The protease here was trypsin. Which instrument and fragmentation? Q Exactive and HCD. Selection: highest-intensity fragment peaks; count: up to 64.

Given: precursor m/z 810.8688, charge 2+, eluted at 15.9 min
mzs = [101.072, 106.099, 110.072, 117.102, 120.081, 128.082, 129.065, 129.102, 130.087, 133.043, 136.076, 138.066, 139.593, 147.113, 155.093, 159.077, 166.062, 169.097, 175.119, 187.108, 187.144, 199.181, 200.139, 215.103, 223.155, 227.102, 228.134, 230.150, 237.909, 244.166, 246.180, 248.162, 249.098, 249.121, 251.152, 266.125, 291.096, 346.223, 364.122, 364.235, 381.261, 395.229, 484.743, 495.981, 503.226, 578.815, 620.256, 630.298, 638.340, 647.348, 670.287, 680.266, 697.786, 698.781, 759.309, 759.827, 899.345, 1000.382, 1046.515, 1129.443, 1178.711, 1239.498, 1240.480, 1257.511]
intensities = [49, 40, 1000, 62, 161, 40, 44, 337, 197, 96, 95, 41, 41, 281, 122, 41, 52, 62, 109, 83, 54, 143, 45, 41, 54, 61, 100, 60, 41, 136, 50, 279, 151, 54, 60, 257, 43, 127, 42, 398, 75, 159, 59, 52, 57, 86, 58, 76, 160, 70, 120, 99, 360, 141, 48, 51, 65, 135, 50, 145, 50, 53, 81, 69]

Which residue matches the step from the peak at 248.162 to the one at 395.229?
A difference of 147.067 is observed; it matches phenylalanine (F), residue mass 147.068.

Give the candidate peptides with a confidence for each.
LIHQETNDC[Carbamidomethyl]DFTK
Probability: 99%
Close rivals: n/a

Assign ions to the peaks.
101.072  Imm-Q
110.072  Imm-H
120.081  Imm-F
129.102  y1-18
130.087  y1-17
133.043  Imm-C(cam)
147.113  y1
199.181  a2
223.155  int(IH-28)
230.150  y2-18
248.162  y2
249.121  int(FT)
251.152  int(IH)
266.125  int(HQ)
346.223  b3-18
364.235  b3
395.229  y3
620.256  y10-18^2
670.287  y5
697.786  y11^2
899.345  y7
1129.443  y9
1239.498  y10-18
1240.480  y10-17
1257.511  y10

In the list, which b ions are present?
b3.